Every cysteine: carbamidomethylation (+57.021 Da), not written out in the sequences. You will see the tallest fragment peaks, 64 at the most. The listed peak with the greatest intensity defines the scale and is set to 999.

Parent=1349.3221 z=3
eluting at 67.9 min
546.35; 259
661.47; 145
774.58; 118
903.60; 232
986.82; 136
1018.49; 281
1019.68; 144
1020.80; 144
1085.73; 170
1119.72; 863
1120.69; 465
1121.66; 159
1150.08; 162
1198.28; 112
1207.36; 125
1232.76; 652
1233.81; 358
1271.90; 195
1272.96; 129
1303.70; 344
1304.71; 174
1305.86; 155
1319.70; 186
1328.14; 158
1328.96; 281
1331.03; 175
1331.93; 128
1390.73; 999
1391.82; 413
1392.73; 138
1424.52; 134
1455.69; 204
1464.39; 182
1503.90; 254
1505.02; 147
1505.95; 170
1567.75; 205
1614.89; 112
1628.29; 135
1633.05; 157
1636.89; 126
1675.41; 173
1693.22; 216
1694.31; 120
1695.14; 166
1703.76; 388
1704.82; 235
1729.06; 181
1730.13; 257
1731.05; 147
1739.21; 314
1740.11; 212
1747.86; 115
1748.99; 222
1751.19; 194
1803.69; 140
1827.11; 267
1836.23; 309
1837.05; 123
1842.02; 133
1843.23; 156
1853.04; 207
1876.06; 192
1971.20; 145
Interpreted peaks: y5 546.35; y6 661.47; y7 774.58; y8 903.60; y9 1018.49; y10 1119.72; y11 1232.76; y12 1303.70; y13 1390.73; y14 1503.90; y15 1633.05; y16 1747.86; y17 1876.06; y29²⁺ 1567.75; y31²⁺ 1675.41; y32²⁺ 1703.76; y33²⁺ 1739.21; y34²⁺ 1803.69; y35²⁺ 1853.04; b17 1729.06; b18 1842.02; b22²⁺ 1150.08; b25²⁺ 1328.96; b28²⁺ 1464.39; b31²⁺ 1636.89; b32²⁺ 1693.22; b33²⁺ 1751.19; b35²⁺ 1836.23; y15-H2O 1614.89; b25-H2O²⁺ 1319.70; b29-H2O²⁺ 1505.95; b35-H2O²⁺ 1827.11; b20-H2O²⁺ or y28-H2O³⁺ 1020.80; b19 or y18-H2O 1971.20; y9+i 1019.68; y10+i 1120.69; y11+i 1233.81; y12+i 1304.71; y13+i 1391.82; y14+i 1505.02
Best match: ELVVQAGNTGTQDKATDLQ(+0.98)SIQDEISALTDEIDGISNR (low, 45%); else ELVVQAGNTGTQDKATDLQSIQ(+0.98)DEISALTDEIDGISNR (very low, 25%); else ELVVQAGNTGTQ(+0.98)DKATDLQSIQDEISALTDEIDGISNR (very low, 20%); else ELVVQAGN(+0.98)TGTQDKATDLQSIQDEISALTDEIDGISNR (very low, 5%)
The peaks do not settle the modification site.
Protein: Flagellin (hag, P02968)
Protein positions: 92-129

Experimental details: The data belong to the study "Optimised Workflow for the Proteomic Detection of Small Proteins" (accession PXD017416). Sample from Bacillus subtilis subsp. subtilis str. 168. Sample details: strain: 168 trp+; material: cells (intracellular proteins); extract: Arg-C digest; method: LTQ Orbitrap Elite, CID. Fragmentation: CID. The fragment scans are low resolution (about ±0.5 m/z).